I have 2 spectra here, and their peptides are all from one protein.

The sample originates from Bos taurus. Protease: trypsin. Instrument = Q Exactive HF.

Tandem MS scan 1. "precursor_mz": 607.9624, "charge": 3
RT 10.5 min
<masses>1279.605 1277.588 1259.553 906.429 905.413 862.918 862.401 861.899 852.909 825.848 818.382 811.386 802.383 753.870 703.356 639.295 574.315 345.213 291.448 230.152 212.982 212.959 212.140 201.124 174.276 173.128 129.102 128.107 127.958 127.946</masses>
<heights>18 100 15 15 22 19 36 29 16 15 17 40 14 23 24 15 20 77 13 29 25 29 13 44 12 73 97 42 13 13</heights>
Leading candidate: VTDTKPTSSSDETQPTK [99%]
Peak assignments: 345.213 [y3] | 574.315 [y5] | 703.356 [y6] | 818.382 [y7] | 905.413 [y8] | 1277.588 [y12] | 639.295 [y12++] | 753.870 [y14++] | 811.386 [y15++] | 861.899 [y16++] | 201.124 [b2] | 129.102 [y1-H2O] | 230.152 [y2-H2O] | 1259.553 [y12-H2O] | 802.383 [y15-H2O++] | 852.909 [y16-H2O++] | 173.128 [a2] | 862.401 [y16++ M+1]

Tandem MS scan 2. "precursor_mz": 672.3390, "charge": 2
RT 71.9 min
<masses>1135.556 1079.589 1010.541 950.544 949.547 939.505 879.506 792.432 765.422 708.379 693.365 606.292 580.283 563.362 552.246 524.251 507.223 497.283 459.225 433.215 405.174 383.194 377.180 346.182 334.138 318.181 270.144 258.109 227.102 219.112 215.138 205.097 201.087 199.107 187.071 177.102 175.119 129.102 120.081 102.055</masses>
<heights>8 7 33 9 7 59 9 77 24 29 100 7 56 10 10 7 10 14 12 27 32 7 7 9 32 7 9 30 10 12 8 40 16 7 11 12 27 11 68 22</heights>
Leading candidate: FGEAFVIFSNGR [99%]
Peak assignments: 175.119 [y1] | 346.182 [y3] | 433.215 [y4] | 580.283 [y5] | 693.365 [y6] | 792.432 [y7] | 939.505 [y8] | 1010.541 [y9] | 205.097 [b2] | 334.138 [b3] | 405.174 [b4] | 552.246 [b5] | 177.102 [a2] | 377.180 [a4] | 524.251 [a5] | 187.071 [GE internal] | 201.087 [EA internal] | 219.112 [AF internal] | 258.109 [GEA internal] | 318.181 [AFV internal] | 102.055 [E immonium] | 120.081 [F immonium]

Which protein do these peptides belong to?
Low-density lipoprotein receptor-related protein 2 (LRP2, F1N6H1).